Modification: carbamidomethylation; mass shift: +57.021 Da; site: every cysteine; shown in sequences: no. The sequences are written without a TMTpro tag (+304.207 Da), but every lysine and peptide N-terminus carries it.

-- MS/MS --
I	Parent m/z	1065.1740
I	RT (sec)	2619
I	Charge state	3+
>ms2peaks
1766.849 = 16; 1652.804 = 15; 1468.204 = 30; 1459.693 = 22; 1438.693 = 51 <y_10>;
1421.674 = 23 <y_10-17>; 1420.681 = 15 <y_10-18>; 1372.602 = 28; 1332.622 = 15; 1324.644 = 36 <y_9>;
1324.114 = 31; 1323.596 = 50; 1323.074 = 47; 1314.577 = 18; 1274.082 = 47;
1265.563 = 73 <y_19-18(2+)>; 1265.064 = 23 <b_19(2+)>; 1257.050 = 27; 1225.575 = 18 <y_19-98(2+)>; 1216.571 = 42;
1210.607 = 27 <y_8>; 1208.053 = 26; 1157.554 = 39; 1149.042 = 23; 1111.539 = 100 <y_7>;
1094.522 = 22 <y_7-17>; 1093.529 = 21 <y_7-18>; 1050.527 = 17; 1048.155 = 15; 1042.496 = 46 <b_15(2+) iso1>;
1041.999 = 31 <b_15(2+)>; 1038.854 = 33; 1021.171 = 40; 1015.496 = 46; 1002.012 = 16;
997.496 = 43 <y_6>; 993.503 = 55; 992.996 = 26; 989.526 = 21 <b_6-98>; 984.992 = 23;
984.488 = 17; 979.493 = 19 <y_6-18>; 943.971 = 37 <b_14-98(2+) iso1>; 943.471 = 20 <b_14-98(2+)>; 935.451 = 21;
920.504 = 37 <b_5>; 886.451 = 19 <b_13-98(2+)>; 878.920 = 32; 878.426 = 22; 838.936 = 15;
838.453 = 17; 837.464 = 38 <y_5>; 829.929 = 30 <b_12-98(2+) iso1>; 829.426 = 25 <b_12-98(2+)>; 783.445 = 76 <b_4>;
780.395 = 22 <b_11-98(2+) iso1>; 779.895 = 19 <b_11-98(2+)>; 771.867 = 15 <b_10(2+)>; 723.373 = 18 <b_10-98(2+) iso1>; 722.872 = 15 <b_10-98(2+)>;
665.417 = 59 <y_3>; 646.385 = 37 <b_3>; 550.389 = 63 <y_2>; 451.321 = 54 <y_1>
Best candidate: NNIHHS[Phospho]NNINNVNNVNCGDDVK, probability 99%
Modifications: phosphorylation on S6
Precursor mass error: -0.5 ppm
Share of listed intensity explained: 57%
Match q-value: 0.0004
Order taken from the database: N1-I3, S6-N10, N11-V12, G18-D19

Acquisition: Organism: Plasmodium falciparum 3D7. Cleaved with trypsin. Data were collected with CID fragmentation on Orbitrap Eclipse.